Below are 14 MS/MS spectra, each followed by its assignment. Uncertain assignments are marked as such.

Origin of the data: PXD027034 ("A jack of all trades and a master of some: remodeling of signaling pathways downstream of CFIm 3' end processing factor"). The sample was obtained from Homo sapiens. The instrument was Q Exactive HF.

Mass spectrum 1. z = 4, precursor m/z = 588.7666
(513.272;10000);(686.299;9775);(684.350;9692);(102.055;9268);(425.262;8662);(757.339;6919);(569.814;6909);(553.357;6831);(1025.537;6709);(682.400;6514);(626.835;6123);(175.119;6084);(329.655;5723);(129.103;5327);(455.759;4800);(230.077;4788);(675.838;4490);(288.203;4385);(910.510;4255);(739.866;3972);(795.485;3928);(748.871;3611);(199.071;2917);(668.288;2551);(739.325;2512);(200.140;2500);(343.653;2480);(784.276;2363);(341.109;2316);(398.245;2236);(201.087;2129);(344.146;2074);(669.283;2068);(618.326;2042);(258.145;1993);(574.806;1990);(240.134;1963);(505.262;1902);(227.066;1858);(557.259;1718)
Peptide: unknown

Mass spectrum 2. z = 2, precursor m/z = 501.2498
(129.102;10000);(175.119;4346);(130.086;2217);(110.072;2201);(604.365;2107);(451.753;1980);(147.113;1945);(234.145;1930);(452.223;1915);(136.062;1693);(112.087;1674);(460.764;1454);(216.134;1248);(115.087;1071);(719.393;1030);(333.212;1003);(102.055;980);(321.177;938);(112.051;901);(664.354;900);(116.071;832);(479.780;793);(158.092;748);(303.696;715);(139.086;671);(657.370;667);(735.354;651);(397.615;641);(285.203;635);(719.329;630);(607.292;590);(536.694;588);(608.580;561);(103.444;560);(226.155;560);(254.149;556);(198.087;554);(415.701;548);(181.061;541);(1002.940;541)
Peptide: unassigned

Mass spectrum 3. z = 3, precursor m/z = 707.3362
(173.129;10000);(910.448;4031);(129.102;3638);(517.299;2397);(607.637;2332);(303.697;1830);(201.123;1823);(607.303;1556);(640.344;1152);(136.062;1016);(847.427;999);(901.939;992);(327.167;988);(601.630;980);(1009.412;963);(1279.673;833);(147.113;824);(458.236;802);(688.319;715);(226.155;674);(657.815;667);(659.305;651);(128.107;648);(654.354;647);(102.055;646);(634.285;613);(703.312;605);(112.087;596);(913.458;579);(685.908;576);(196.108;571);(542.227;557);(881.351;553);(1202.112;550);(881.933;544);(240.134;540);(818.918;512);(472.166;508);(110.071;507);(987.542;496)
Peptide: unidentified

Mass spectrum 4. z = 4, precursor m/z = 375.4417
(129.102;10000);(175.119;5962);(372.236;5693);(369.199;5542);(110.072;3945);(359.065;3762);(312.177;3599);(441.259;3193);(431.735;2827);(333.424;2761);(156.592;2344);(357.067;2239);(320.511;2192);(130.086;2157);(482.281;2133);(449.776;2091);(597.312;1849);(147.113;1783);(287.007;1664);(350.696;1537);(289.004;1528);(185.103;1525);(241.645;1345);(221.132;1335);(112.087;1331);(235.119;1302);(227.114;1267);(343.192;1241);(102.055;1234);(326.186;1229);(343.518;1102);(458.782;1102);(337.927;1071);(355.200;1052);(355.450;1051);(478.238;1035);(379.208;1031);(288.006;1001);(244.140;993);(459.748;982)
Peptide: no confident match

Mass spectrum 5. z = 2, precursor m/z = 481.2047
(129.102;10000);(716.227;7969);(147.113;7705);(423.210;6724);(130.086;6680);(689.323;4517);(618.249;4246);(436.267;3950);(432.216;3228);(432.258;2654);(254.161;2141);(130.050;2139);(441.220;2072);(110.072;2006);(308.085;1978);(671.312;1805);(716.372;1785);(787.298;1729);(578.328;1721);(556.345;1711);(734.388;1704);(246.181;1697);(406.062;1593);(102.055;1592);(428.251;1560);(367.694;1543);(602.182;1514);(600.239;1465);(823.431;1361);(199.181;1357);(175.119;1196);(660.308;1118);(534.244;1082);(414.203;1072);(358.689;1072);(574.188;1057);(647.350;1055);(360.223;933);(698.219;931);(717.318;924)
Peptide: no peptide assigned

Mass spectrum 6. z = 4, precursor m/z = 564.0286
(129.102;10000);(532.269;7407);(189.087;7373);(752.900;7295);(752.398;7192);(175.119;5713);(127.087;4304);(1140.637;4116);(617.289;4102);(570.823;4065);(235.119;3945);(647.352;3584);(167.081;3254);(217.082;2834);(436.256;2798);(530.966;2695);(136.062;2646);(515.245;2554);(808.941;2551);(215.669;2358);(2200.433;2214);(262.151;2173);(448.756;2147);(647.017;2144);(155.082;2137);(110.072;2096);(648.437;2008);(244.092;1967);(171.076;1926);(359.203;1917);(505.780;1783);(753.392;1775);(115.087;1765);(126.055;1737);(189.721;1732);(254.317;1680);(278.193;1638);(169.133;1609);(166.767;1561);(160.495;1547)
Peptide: no reliable match

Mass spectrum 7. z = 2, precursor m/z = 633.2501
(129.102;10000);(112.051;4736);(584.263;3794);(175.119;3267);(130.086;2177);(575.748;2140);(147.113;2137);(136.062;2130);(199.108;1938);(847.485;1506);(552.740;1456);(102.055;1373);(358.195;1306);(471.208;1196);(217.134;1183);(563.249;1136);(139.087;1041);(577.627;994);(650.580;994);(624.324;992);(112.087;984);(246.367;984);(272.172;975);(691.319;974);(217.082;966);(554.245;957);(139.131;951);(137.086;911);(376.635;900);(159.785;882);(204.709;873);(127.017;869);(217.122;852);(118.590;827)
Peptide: no peptide assigned

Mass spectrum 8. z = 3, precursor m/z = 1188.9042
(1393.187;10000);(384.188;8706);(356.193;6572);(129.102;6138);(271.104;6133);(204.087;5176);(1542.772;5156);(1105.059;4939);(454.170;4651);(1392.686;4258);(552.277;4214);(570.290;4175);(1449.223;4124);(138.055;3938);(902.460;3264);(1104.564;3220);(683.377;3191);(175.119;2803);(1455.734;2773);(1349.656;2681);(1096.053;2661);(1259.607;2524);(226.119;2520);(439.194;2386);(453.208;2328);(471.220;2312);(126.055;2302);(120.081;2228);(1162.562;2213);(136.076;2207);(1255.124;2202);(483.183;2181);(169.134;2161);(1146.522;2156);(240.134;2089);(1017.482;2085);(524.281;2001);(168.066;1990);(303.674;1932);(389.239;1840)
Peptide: no confident match

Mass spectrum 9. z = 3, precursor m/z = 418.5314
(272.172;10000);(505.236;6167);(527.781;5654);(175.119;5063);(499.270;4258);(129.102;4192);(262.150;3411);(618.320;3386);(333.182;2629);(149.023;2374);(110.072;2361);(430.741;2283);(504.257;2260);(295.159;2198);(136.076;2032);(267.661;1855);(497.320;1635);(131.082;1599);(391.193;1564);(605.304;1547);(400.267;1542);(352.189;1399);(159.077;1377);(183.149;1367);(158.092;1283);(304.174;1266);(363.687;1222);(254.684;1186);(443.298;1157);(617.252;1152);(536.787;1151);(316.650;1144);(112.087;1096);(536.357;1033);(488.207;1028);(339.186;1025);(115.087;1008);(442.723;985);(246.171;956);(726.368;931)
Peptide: TGHRVTYS[Phospho]PR (confidence 98%)
Modifications: phosphorylation on S8 | Monoisotopic mass: 1252.5714 Da | Precursor error: +0.8 ppm
Matched peaks: 175.119 = y1 +R, 272.172 = y2 +P, 159.077 = b2 +TG, 158.092 = y1-NH3, 504.257 = y4-H3PO4, 605.304 = y5-H3PO4, 430.741 = y7-H3PO4++, 499.270 = y8-H3PO4++, 527.781 = y9-H3PO4++, 442.723 = b8-H3PO4++, 131.082 = a2, 110.072 = immonium H, 112.087 = immonium R-NH3, 136.076 = immonium Y

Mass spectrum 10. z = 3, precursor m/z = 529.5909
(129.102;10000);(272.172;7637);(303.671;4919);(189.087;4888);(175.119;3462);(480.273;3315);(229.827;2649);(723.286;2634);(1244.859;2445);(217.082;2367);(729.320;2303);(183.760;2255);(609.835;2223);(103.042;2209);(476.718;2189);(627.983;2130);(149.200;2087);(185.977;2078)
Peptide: no reliable match

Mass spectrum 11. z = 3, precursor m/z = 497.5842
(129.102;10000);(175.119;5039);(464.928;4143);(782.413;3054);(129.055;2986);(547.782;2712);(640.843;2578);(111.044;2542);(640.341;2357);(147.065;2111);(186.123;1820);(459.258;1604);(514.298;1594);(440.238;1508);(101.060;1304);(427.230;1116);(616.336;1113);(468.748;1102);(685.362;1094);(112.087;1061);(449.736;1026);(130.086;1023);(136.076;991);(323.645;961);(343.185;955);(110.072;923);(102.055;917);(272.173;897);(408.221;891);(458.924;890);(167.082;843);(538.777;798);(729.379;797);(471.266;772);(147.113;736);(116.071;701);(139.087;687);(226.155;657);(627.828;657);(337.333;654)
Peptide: IGKGTGPPS[Phospho]PTKDR (confidence 95%)
Modifications: phosphorylation on S9 | Monoisotopic mass: 1489.7290 Da | Precursor error: +1.2 ppm
Matched peaks: 175.119 = y1 +R, 616.336 = y5, 514.298 = b6, 685.362 = y6-H3PO4, 343.185 = y6-H3PO4++, 782.413 = y7-H3PO4, 468.748 = y9-H3PO4++, 547.782 = y11-H3PO4++, 640.341 = y13-H3PO4++, 440.238 = b5-NH3, 464.928 = precursor-H3PO4+++, 112.087 = immonium R-NH3, 640.843 = y13-H3PO4++ isotope

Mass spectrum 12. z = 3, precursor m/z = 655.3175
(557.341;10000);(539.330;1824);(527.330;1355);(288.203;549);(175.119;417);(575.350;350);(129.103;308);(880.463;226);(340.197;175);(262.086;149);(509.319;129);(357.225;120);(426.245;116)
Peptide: unassigned

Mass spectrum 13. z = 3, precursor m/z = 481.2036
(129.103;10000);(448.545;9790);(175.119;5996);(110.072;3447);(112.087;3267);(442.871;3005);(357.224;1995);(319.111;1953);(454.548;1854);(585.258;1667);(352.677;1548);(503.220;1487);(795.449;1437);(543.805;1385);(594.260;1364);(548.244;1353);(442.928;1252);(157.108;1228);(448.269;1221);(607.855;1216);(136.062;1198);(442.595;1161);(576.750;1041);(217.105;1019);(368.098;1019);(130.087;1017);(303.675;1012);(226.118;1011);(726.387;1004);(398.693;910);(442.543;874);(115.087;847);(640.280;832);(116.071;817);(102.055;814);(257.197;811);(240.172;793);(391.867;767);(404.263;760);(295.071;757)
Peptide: REFDRHSGS[Phospho]DR (confidence 60%) or REFDRHS[Phospho]GSDR (confidence 40%)
The fragments leave the site open.
Matched peaks (top candidate): 175.119 = y1 +R, 548.244 = b4, 352.677 = b5++ +R, 157.108 = y1-H2O, 503.220 = y5-H3PO4, 640.280 = y6-H3PO4, 398.693 = y7-H3PO4++, 594.260 = y10-H3PO4++, 585.258 = b10-H3PO4++, 448.545 = precursor-H3PO4+++, 102.055 = immonium E, 110.072 = immonium H, 112.087 = immonium R-NH3

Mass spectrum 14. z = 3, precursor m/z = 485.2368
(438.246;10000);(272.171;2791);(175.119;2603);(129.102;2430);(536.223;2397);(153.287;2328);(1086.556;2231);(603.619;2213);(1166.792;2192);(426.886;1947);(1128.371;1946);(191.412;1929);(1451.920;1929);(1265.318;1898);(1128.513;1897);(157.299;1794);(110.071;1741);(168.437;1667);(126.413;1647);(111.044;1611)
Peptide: not identified